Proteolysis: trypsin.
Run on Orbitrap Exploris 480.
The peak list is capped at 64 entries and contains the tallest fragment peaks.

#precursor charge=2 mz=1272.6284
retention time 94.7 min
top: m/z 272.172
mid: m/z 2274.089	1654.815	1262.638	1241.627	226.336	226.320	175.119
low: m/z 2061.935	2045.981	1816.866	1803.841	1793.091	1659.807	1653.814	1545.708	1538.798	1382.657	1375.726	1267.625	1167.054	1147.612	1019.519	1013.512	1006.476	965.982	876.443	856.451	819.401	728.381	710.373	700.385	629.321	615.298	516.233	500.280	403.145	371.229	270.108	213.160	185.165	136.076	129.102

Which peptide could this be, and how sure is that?
VLGTEDLYDYIDKYNIELDPR
ID confidence: 99%

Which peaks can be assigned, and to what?
Imm-Y 136.08, y1 175.12, a2 185.17, b2 213.16, y2 272.17, b4 371.23, internal GTED 403.15, b6 615.30, y5 629.32, a7 700.39, b7-H2O 710.37, b7 728.38, y7 856.45, b9 1006.48, y8 1019.52, y9 1147.61, y10 1262.64, y11 1375.73, y12 1538.80, y13 1653.81, y14 1816.87

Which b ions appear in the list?
b2, b4, b6, b7 and b9.

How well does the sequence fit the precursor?
The error is -0.4 ppm, given a calculated m/z of 1272.6289.

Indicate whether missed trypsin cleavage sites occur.
1, on the C-terminal side of K13.